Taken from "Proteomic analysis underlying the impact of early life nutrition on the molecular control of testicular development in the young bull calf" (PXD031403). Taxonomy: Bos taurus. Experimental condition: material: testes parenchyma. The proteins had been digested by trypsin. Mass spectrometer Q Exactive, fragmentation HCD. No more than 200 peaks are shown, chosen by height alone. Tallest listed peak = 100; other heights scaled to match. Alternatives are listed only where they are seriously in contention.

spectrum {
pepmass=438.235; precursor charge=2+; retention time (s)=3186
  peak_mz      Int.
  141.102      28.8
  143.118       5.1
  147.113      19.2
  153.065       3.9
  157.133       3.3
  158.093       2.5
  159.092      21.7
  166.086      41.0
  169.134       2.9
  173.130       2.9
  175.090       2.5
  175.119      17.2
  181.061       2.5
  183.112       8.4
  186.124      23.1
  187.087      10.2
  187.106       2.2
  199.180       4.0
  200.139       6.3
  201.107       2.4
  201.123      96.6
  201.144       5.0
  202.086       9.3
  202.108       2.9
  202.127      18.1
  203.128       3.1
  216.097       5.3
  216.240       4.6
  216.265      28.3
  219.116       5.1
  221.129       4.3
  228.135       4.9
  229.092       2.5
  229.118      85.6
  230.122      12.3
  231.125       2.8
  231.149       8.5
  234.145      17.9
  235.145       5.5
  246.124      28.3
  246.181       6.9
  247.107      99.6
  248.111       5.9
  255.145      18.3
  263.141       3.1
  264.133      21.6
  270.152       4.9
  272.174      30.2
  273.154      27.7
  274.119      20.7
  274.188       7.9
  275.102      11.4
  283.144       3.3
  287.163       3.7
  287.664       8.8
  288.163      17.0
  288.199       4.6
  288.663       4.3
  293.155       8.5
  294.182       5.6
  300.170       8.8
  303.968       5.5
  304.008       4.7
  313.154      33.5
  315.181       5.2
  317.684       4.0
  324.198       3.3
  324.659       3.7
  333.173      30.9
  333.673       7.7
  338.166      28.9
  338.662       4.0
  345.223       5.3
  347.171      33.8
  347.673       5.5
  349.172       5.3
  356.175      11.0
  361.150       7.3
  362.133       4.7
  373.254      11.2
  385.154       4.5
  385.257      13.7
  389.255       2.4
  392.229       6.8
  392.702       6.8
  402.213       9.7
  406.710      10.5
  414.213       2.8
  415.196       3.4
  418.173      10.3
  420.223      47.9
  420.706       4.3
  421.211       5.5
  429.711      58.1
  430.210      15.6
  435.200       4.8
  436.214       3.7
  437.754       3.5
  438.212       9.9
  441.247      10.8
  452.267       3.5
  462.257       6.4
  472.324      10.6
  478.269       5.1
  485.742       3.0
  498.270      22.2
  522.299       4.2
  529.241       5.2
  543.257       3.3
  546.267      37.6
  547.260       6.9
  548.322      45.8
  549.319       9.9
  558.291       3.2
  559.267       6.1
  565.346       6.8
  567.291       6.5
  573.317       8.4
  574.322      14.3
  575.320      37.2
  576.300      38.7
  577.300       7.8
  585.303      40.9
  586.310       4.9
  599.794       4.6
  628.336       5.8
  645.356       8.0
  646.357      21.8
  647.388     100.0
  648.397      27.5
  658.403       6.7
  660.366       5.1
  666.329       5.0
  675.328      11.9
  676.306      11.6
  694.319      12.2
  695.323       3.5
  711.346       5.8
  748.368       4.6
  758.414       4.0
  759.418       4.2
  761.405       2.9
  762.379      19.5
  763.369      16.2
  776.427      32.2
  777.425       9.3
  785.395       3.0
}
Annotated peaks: 147.113: y1+, 234.145: y2+, 349.172: y3+, 462.257: y4+, 576.300: y5+, 762.379: y6+, 300.170: b2+, 414.213: b3+, 558.291: y5-H2O+, 559.267: y5-NH3+, 711.346: b6-H2O+, 272.174: a2+, 159.092: imm(W), 577.300: y5+ isotope
Candidates, best first:
  LWNLDSK - 0.90
Mods: none | Molecular formula: C40H62N10O12 | Cleavages seen: 6 of 6 | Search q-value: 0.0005 | Source protein: Striatin-3 (STRN3, A5D7H2) | Location: 749-755 | Measured neutral mass: 874.455 Da
Likely interfering peptide: VEVYLPR, charge 2, m/z 438.25; its peaks: 175.119: y1+, 229.118: b2+, 385.257: y3+, 548.322: y4+, 647.388: y5+, 776.427: y6+